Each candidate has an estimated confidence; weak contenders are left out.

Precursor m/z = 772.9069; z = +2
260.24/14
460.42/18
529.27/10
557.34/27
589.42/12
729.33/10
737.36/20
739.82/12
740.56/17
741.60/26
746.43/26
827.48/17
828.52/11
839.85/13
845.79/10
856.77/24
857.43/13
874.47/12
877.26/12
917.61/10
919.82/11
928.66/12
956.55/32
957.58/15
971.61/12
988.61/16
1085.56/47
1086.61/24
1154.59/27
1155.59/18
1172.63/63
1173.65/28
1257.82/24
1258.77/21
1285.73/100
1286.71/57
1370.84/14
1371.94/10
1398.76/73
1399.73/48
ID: (pyro)-QFANLNREESILK
Estimated confidence: very high, 99%
Formula: C68H109N19O22 | Calculated mass: 1543.7995 Da | Precursor error: -0.1 ppm | Share of listed intensity explained: 63% | Bonds covered: 8 of 12 | Organism: Homo sapiens | Precursor neutral mass: 1543.799 Da
Fragment annotation:
b11: 1285.73
b12: 1398.76
b10: 1172.63
b12 13C: 1399.73
b9: 1085.56
b8: 956.55
b10 13C: 1173.65
b10-H2O: 1154.59
b5: 557.34
b9 13C: 1086.61
y4: 460.42
b7: 827.48
y8: 988.61
b8 13C: 957.58
y2: 260.24
y8-NH3: 971.61
y5: 589.42
y7: 874.47
b7 13C: 828.52
a5: 529.27

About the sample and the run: The sample comes from Homo sapiens. Sample conditions: strain: MDA-MB-231; material: cells; extract: avidin pulldown of biotinylated proteins. Protease: trypsin. Mass spectrometer: LTQ Orbitrap Velos. Fragment masses are of low resolution, good to about 0.5 m/z.